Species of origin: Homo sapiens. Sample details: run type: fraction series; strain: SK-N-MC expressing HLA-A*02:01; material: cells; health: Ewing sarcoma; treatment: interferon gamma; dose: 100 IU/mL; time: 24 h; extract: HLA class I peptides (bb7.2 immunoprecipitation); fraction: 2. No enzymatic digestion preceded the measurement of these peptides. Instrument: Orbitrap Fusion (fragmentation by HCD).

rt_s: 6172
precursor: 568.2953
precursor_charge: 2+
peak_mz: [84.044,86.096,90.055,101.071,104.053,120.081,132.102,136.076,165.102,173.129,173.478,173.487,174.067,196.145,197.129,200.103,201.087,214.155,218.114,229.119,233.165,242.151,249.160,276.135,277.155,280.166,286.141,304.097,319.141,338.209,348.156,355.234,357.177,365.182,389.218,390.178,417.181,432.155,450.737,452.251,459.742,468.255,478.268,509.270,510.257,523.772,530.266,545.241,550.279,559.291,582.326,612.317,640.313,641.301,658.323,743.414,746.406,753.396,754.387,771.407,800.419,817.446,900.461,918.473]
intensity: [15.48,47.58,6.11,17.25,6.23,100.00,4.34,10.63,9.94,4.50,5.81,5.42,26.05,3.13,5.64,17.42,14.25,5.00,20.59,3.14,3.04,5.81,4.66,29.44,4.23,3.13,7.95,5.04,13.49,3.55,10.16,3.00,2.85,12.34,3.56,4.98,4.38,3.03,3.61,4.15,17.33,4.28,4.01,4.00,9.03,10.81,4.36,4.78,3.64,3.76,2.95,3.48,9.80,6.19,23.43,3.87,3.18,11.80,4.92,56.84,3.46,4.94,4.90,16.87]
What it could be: {"QLLDGMIFQA": 0.99}
PTMs: none
Molecular formula: C51H82N12O15S
Intensity explained: 73%
Cleavages seen: 6 of 9
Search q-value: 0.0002
Organism: Homo sapiens
Measured neutral mass: 1134.576 Da
Stretches of unproven order: Q1-L2, D4-M6
Annotated peaks: 90.055 = y1, 218.114 = y2, 365.182 = y3, 478.268 = y4, 242.151 = b2, 355.234 = b3, 658.323 = b6, 771.407 = b7, 918.473 = b8, 200.103 = y2-H2O, 201.087 = y2-NH3, 348.156 = y3-NH3, 338.209 = b3-NH3, 452.251 = b4-H2O, 509.270 = b5-H2O, 510.257 = b5-NH3, 640.313 = b6-H2O, 641.301 = b6-NH3, 753.396 = b7-H2O, 754.387 = b7-NH3, 900.461 = b8-H2O, 101.071 = a1, 214.155 = a2, 743.414 = a7, 559.291 = parent-H2O^2, 229.119 = int. LD, 276.135 = int. FQ, 286.141 = int. LDG, 304.097 = int. DGM, 389.218 = int. IFQ, 417.181 = int. LDGM, 84.044 = Q-NH3 immonium, 86.096 = L/I immonium, 104.053 = M immonium, 120.081 = F immonium